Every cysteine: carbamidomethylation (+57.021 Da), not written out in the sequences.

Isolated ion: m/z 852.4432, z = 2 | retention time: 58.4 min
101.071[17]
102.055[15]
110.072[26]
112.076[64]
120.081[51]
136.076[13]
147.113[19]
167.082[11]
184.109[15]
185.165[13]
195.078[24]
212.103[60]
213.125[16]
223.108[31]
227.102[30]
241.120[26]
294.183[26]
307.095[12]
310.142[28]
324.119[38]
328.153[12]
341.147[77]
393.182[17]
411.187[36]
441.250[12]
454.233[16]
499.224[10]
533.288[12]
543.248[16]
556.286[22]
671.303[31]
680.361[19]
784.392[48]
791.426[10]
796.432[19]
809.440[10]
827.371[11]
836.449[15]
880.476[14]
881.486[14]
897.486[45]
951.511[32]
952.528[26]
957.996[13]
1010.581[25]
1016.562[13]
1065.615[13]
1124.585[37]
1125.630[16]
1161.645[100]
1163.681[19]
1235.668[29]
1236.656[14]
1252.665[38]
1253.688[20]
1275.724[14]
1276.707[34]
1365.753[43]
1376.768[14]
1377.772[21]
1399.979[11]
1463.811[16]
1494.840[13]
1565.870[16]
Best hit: (+42.01)-PTSTNPIASIFAWTR (99%)
PTMs: acetylation on the N-terminus
Molecular formula: C78H118N20O23
Backbone bonds with an ion: 7 of 14
Protein match: Isocitrate dehydrogenase [NADP], mitochondrial (IDH2, P48735)
Residues: 363-377
Neutral mass: 1702.872 Da
Interpreted peaks:
| m/z | ion |
|---|---|
| 1161.645 | y10+ |
| 112.076 | a1+ |
| 120.081 | imm(F) |
| 411.187 | b4-H2O+ |
| 951.511 | y8+ |
| 223.108 | b2-H2O+ |
| 310.142 | b3-H2O+ |
| 241.120 | b2+ |
| 680.361 | y5+ |
| 543.248 | b5+ |
| 213.125 | a2+ |
| 881.486 | y7+ iso1 |
| 880.476 | y7+ |
| 533.288 | y4+ |
| 328.153 | b3+ |

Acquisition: Source species: Homo sapiens. Proteins were proteolysed with trypsin. Fragmentation = HCD.